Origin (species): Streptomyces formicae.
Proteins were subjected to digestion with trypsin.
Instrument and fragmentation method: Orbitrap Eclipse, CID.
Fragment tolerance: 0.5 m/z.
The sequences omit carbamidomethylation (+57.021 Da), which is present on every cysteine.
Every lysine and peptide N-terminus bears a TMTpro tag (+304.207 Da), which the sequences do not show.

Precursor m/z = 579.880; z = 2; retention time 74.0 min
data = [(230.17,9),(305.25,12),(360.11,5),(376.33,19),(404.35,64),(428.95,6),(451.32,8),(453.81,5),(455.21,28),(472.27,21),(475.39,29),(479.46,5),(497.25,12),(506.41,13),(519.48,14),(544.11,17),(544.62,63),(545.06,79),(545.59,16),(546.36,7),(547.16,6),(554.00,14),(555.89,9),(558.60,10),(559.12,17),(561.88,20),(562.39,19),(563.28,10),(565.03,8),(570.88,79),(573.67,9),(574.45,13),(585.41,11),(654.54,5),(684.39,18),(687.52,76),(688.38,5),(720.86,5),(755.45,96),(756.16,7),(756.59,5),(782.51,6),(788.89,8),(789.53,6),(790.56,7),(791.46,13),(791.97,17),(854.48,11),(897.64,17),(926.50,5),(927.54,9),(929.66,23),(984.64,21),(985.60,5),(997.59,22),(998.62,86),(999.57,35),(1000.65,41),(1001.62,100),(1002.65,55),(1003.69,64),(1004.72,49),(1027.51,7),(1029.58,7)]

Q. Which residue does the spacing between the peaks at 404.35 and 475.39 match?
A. A residue mass of 71.04, that of alanine (A), matches the observed gap of 71.04.

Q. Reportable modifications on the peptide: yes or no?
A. None.

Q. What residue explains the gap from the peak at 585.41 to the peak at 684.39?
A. The step is 98.98; valine (V) has residue mass 99.07 and matches it.

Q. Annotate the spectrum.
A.
755.45: y7
570.88: p-H2O++
687.52: b4
404.35: b1
475.39: b2
455.21: y4-NH3
984.64: b7
472.27: y4
376.33: a1
684.39: y6
897.64: b6
574.45: b3
585.41: y5
985.60: b7 M+1
688.38: b4 M+1

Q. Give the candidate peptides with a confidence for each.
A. VAVLPLSR, 99%

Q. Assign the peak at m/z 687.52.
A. m/z 687.52, ion b4, the first 4 residues (VAVL), charge 1+.

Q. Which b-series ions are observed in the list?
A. b1, b2, b3, b4, b6 and b7.

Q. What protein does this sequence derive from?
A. Glycine--tRNA ligase (glyQS, A0ABY3WQY6), residues 367 to 374.

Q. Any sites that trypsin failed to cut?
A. Missed sites: 0.